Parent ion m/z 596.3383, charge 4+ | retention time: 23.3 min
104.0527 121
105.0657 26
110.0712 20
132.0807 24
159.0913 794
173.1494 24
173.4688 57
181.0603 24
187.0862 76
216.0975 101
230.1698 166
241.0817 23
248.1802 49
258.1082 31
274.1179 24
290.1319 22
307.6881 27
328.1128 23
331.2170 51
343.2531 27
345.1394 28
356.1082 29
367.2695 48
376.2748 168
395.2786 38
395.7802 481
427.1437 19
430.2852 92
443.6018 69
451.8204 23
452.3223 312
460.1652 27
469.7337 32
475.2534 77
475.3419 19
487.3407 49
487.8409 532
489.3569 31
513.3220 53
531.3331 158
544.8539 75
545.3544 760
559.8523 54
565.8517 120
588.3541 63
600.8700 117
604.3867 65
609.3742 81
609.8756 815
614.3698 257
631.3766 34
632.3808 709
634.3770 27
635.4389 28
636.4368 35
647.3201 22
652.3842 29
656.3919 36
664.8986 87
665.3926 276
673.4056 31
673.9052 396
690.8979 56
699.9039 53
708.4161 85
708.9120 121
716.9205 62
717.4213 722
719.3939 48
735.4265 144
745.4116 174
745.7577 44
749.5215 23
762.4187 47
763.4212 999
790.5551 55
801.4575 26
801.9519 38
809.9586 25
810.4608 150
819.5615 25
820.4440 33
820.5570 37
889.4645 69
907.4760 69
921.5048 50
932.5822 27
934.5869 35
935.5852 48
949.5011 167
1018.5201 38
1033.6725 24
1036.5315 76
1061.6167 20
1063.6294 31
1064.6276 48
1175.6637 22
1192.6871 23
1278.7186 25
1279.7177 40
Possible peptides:
1) (tmt)-TVTTMWSQEDALGK(tmt)K(tmt) (prob. 0.99)
Modifications: a TMT 6/10/11-plex tag on the N-terminus, a TMT 6/10/11-plex tag on K14 and a TMT 6/10/11-plex tag on K15
Calculated monoisotopic mass: 2381.3233 Da
Explained intensity: 80%
Backbone bonds with an ion: 14 of 14
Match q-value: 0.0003
From protein: methylmalonate-semialdehyde dehydrogenase (CoA acylating) (CTHT_0053600, G0SBH5)
Residues: 566-580
Measured neutral mass: 2381.324 Da
Residues whose order the peaks leave open: none
Identified fragments:
376.2748 y1
367.2695 y2++
790.5551 y3
395.7802 y3++
452.3223 y4++
487.8409 y5++
545.3544 y6++
609.8756 y7++
673.9052 y8++
717.4213 y9++
810.4608 y10++
331.2170 b1
430.2852 b2
531.3331 b3
632.3808 b4
763.4212 b5
949.5011 b6
1036.5315 b7
600.8700 y7-H2O++
664.8986 y8-H2O++
665.3926 y8-NH3++
708.4161 y9-H2O++
708.9120 y9-NH3++
801.4575 y10-H2O++
801.9519 y10-NH3++
513.3220 b3-H2O
614.3698 b4-H2O
745.4116 b5-H2O
1018.5201 b7-H2O
604.3867 a4
735.4265 a5
921.5048 a6
216.0975 SQ internal
258.1082 QE internal
274.1179 WS internal
345.1394 SQE internal
460.1652 SQED internal
104.0527 Imm-M
159.0913 Imm-W
230.1698 whole tag

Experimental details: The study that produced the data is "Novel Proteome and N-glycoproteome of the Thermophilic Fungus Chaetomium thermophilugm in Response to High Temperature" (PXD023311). Taxon: Thermochaetoides thermophila. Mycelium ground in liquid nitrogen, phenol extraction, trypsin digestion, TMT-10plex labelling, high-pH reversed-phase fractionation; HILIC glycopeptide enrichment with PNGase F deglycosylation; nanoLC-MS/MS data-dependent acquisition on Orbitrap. The sample: strain: CGMCC 3.17990; material: mycelium; medium: CCM medium; time: 3 days growth; temperature: 30, 50 and 55 °C mixed in one TMT set; fraction: 11. Digested with trypsin. MS/MS on Q Exactive Plus, fragmentation by HCD.